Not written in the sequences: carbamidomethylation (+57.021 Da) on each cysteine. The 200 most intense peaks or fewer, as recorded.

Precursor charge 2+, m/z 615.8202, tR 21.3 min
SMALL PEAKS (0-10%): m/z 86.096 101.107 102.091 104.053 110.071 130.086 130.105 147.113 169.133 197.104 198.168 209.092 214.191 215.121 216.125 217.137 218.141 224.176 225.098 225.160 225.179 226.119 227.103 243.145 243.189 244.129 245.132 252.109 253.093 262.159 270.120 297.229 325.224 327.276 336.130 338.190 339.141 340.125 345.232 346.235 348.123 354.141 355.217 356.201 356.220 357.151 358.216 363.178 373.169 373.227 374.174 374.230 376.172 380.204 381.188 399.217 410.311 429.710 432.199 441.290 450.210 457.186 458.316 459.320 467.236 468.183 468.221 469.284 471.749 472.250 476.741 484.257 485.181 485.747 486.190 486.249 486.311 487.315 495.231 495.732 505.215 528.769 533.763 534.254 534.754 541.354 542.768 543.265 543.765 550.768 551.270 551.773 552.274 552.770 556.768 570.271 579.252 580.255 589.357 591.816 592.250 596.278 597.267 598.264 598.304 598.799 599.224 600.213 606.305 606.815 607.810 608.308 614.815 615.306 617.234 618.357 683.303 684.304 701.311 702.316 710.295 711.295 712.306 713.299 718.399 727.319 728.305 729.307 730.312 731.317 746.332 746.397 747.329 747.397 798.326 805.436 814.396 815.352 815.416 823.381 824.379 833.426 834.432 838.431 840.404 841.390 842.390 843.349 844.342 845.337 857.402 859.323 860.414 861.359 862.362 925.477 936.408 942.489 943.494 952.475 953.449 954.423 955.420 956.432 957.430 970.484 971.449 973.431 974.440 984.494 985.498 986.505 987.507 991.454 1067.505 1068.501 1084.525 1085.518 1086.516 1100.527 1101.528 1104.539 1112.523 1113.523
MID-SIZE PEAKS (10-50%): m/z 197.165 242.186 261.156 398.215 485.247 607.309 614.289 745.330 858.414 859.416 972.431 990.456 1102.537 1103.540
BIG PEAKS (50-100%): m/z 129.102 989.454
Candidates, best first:
1) KIMLMESHNK	99%
Modified residues: none
Molecular formula: C52H91N15O15S2
Mass error: -0.2 ppm
Bond coverage: 8 of 9
Measured neutral mass: 1229.626 Da
Termini: one end was not made by the enzyme
Labelled peaks:
m/z 147.113: y1
m/z 261.156: y2
m/z 398.215: y3
m/z 485.247: y4
m/z 745.330: y6
m/z 373.169: y6^2
m/z 858.414: y7
m/z 429.710: y7^2
m/z 989.454: y8
m/z 495.231: y8^2
m/z 1102.537: y9
m/z 551.773: y9^2
m/z 242.186: b2
m/z 373.227: b3
m/z 486.311: b4
m/z 746.397: b6
m/z 833.426: b7
m/z 970.484: b8
m/z 1084.525: b9
m/z 542.768: b9^2
m/z 129.102: y1-18
m/z 130.086: y1-17
m/z 243.145: y2-18
m/z 244.129: y2-17
m/z 380.204: y3-18
m/z 381.188: y3-17
m/z 467.236: y4-18
m/z 468.221: y4-17
m/z 596.278: y5-18
m/z 597.267: y5-17
m/z 727.319: y6-18
m/z 728.305: y6-17
m/z 840.404: y7-18
m/z 841.390: y7-17
m/z 971.449: y8-18
m/z 972.431: y8-17
m/z 1085.518: y9-17
m/z 224.176: b2-18
m/z 225.160: b2-17
m/z 355.217: b3-18
m/z 356.201: b3-17
m/z 469.284: b4-17
m/z 815.416: b7-18
m/z 952.475: b8-18
m/z 476.741: b8-18^2
m/z 1067.505: b9-17
m/z 533.763: b9-18^2
m/z 534.254: b9-17^2
m/z 101.107: a1
m/z 214.191: a2
m/z 345.232: a3
m/z 458.316: a4
m/z 718.399: a6
m/z 805.436: a7
m/z 942.489: a8
m/z 606.815: precursor-18^2
m/z 607.309: precursor-17^2
m/z 197.104: int. SH-28
m/z 217.137: int. IM-28
m/z 225.098: int. SH
m/z 245.132: int. IM
m/z 252.109: int. HN
m/z 336.130: int. ESH-18
m/z 339.141: int. SHN
m/z 348.123: int. MES
m/z 354.141: int. ESH
m/z 358.216: int. IML
m/z 374.174: int. LME
m/z 376.172: int. MLM
m/z 468.183: int. ESHN
m/z 485.181: int. MESH
m/z 505.215: int. MLME
m/z 86.096: immonium L/I
m/z 104.053: immonium M
m/z 110.071: immonium H
m/z 130.105: y1-18 isotope
m/z 218.141: int. IM-28 isotope
m/z 225.179: b2-18 isotope
m/z 243.189: b2 isotope
m/z 262.159: y2 isotope
m/z 346.235: a3 isotope
m/z 356.220: b3-18 isotope
m/z 374.230: b3 isotope
m/z 399.217: y3 isotope
m/z 459.320: a4 isotope
m/z 486.190: int. MESH isotope
m/z 486.249: y4 isotope
m/z 487.315: b4 isotope
m/z 495.732: y8^2 isotope
m/z 534.754: b9-17^2 isotope
m/z 543.265: b9^2 isotope
m/z 543.765: b9^2 2nd isotope
m/z 552.274: y9^2 isotope
m/z 552.770: y9^2 2nd isotope
m/z 607.810: precursor-17^2 isotope
m/z 608.308: precursor-17^2 2nd isotope
m/z 746.332: y6 isotope
m/z 747.329: y6 2nd isotope
m/z 747.397: b6 isotope
m/z 834.432: b7 isotope
m/z 842.390: y7-17 isotope
m/z 859.416: y7 isotope
m/z 860.414: y7 2nd isotope
m/z 943.494: a8 isotope
m/z 973.431: y8-17 isotope
m/z 974.440: y8-17 2nd isotope
m/z 990.456: y8 isotope
m/z 991.454: y8 2nd isotope
m/z 1068.501: b9-17 isotope
m/z 1086.516: y9-17 isotope
m/z 1103.540: y9 isotope
m/z 1104.539: y9 2nd isotope

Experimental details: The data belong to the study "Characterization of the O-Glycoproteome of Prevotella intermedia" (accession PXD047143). Sample organism: Prevotella intermedia ATCC 25611 = DSM 20706. Recorded for this sample: strain: ATCC 25611. Proteolysis was carried out with trypsin. Note that the instrument was Orbitrap Fusion Lumos.